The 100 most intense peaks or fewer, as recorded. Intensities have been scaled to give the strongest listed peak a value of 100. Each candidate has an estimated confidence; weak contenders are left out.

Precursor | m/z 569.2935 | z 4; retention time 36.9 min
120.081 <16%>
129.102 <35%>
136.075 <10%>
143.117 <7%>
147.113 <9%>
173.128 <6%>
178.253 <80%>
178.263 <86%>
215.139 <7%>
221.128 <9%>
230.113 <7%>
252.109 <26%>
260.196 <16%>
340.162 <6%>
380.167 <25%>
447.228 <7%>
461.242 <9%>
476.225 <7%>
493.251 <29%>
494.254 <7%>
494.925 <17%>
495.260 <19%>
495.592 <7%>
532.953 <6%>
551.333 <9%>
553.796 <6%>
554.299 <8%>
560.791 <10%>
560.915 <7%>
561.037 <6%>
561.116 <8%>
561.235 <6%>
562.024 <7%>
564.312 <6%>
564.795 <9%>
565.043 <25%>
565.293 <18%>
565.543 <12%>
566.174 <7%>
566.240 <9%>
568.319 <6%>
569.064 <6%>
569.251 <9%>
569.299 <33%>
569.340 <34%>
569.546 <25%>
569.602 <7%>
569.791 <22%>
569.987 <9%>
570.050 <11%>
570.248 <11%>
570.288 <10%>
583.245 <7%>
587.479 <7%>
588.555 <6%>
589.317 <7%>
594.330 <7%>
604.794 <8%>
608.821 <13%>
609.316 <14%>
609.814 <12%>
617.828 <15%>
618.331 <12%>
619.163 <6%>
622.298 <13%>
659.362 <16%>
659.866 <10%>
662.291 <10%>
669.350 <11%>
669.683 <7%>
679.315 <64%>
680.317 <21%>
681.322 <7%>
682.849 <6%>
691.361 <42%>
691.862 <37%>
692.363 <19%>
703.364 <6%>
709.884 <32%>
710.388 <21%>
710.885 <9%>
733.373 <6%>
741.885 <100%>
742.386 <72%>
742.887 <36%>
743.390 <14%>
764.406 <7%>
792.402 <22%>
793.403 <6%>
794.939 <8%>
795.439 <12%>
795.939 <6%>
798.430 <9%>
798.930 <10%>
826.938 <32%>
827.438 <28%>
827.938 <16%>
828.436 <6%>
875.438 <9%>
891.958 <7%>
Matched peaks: 741.885 -> y12++, 742.386 -> y12++ iso1, 679.315 -> b6+, 691.361 -> y11++, 691.862 -> y11++ iso1, 742.887 -> y12++ iso2, 129.102 -> y1-H2O+, 826.938 -> y14++, 709.884 -> y12-CH4SO++, 493.251 -> b4+, 827.438 -> y14++ iso1, 252.109 -> b2+, 380.167 -> b3+, 792.402 -> b7+, 710.388 -> y12-CH4SO++ iso1, 680.317 -> b6+ iso1, 495.260 -> y12+++ iso1, 692.363 -> y11++ iso2, 494.925 -> y12+++, 120.081 -> imm(F), 260.196 -> y2+, 659.362 -> y11-CH4SO++, 827.938 -> y14++ iso2, 617.828 -> y10++, 743.390 -> y12++ iso3, 609.316 -> y10-NH3++, 608.821 -> y10-H2O++, 622.298 -> b5+, 795.439 -> y14-CH4SO++ iso1, 618.331 -> y10++ iso1, 609.814 -> y10-NH3++ iso1, 659.866 -> y11-CH4SO++ iso1, 662.291 -> b6-NH3+, 798.930 -> y13++ iso1, 798.430 -> y13++, 710.885 -> y12-CH4SO++ iso2, 875.438 -> b8-H2O+, 564.795 -> prec-H2O++++, 147.113 -> y1+, 461.242 -> y11+++, 554.299 -> y9++ iso1, 794.939 -> y14-CH4SO++, 764.406 -> a7+, 494.254 -> b4+ iso1, 681.322 -> b6+ iso2, 447.228 -> b8++, 495.592 -> y12+++ iso2, 589.317 -> y5+, 215.139 -> internal-LT, 476.225 -> b4-NH3+, 733.373 -> y12-NH3++, 703.364 -> y6+, 553.796 -> y9++, 340.162 -> b6++, 795.939 -> y14-CH4SO++ iso2, 682.849 -> y11-NH3++, 828.436 -> y14++ iso3, 793.403 -> b7+ iso1
Best match: NHQLEGLTFQM[Oxidation]KKNAEELK
Estimated confidence: 99%
Elemental formula: C98H160N28O32S
Matched intensity: 64%

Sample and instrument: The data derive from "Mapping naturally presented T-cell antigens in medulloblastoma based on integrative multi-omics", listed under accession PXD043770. The sample was prepared from Homo sapiens. Immunopeptidomics atlas of medulloblastoma: HLA class I and class II peptides were immunoprecipitated from tumors of patients and sequenced by LC-MS/MS to find tumor-associated antigens, compared against a benign immunopeptidome database and integrated with transcriptomic and epigenetic data. Each tumor gives HLA class I and, for some, class II eluates, often with repeated injections. Experimental condition: material: brain tumor tissue; clinical group: medulloblastoma; extract: HLA class II immunoprecipitation (Tü39 and L243). Digestion protocol: none (no protease). The instrument in this experiment was Orbitrap Fusion Lumos; ions were fragmented by HCD.